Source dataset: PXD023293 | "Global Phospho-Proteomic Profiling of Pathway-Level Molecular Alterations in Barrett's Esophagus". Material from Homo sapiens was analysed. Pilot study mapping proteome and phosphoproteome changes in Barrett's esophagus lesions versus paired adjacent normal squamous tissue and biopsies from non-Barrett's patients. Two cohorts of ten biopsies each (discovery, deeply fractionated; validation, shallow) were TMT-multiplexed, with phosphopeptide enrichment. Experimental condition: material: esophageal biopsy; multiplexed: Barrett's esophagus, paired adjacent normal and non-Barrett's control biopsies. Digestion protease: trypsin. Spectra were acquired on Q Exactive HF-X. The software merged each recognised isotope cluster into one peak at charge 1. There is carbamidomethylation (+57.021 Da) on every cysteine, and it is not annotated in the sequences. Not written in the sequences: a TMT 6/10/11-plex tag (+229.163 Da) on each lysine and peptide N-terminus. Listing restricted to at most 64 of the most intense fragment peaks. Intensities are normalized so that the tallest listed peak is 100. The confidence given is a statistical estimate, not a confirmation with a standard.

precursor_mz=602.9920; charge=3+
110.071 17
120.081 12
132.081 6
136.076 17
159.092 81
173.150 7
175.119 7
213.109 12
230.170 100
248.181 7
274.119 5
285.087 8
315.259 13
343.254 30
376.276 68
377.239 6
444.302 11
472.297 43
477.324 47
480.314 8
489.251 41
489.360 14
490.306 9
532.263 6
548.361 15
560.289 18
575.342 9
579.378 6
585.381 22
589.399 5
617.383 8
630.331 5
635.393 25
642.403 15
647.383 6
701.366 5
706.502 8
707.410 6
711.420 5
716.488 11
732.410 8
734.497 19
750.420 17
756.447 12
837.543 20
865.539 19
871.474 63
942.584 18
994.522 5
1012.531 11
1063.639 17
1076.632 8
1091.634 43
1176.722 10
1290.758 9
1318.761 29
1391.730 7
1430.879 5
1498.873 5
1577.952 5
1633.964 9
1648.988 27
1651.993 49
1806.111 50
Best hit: LELGNDWDSATK
Assignment confidence: very high
Formula: C74[13C]8H129N17[15N]2O26; Calculated monoisotopic mass: 1805.9565 Da; Precursor error: -1.3 ppm; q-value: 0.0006; Protein: Protein mono-ADP-ribosyltransferase PARP4 (PARP4, Q9UKK3)
Matched peaks: 159.09: immonium W; 230.17: tag ion; 315.26: a1; 343.25: b1; 376.28: y1; 444.30: a2; 472.30: b2; 477.32: y2; 548.36: y3; 585.38: b3; 617.38: y4-H2O; 635.39: y4; 642.40: b4; 732.41: y5-H2O; 750.42: y5; 756.45: b5; 871.47: b6